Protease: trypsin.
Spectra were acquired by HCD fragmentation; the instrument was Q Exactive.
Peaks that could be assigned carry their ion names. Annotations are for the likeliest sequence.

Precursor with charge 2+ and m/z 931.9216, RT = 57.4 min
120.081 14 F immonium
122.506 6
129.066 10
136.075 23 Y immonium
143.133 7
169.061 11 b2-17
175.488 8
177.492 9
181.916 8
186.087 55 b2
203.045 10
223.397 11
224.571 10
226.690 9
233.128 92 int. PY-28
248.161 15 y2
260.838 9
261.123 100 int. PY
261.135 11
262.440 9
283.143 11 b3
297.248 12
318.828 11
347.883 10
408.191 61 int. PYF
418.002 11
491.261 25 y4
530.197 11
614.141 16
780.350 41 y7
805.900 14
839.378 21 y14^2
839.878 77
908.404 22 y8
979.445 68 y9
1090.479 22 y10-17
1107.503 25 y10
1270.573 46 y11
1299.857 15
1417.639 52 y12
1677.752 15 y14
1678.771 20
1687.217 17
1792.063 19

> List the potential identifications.
GQPYFYQAQSSDGWTK
How sure: 99%
Alternatives: none close

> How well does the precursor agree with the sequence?
The theoretical value, m/z 931.9208, yields a relative error of +0.8 ppm.

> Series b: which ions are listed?
b2 and b3.

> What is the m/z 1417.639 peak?
At m/z 1417.639 the ion is y12, which denotes the last 12 residues (FYQAQSSDGWTK), charge 1+.